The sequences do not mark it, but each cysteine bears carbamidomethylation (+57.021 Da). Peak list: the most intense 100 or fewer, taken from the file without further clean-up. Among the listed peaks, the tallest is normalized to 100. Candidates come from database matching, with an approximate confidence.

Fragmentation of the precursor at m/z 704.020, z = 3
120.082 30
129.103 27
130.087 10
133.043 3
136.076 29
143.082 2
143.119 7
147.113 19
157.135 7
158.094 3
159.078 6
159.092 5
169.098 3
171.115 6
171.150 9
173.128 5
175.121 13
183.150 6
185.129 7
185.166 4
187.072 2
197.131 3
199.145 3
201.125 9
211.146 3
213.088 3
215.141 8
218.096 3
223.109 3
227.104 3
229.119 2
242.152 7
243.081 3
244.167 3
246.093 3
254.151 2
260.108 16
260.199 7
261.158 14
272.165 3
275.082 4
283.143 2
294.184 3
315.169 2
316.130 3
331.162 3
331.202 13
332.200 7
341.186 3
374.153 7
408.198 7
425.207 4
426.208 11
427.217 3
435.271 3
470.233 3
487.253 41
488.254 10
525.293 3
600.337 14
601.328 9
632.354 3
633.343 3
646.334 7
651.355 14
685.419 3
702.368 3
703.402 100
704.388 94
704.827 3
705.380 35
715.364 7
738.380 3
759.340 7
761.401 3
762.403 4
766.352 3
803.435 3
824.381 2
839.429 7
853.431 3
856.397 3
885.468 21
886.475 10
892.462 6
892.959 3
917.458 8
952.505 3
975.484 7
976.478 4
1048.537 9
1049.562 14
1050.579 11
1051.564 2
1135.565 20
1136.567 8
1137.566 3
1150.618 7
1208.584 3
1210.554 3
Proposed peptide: VCNMIEGGVTPLHTPDELK
Probability: 99%
Modifications: only the fixed ones; Theoretical neutral mass: 2109.0235 Da; Explained intensity: 16%; Backbone bonds with an ion: 11 of 18; Protein match: Carboxyvinyl-carboxyphosphonate phosphorylmutase, chloroplastic (At1g77060, O49290); Taxon: Arabidopsis thaliana; Order not shown by the fragments: V1-C2, I5-V9, P15-E17
Peak labels:
129.103 → y1-H2O
130.087 → y1-NH3
133.043 → C(cam) immonium
147.113 → y1
260.108 → b2
260.199 → y2
374.153 → b3
525.293 → y9 2+
601.328 → y5
702.368 → y6
738.380 → y14-NH3 2+
803.435 → y15 2+
839.429 → y7
917.458 → y17-NH3 2+
952.505 → y8
1049.562 → y9
1150.618 → y10

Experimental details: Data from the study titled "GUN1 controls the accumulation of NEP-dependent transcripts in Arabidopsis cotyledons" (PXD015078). Species of origin: Arabidopsis thaliana. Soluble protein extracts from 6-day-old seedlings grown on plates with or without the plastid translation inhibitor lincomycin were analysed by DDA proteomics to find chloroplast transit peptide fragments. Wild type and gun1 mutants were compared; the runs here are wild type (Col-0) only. Conditions of this sample: strain: Col-0; genotype: wild type; material: seedlings (cotyledons); treatment: none (no lincomycin); time: 6 days after sowing; extract: soluble protein fraction. Digestion of the proteins employed trypsin. MS instrument: Q Exactive.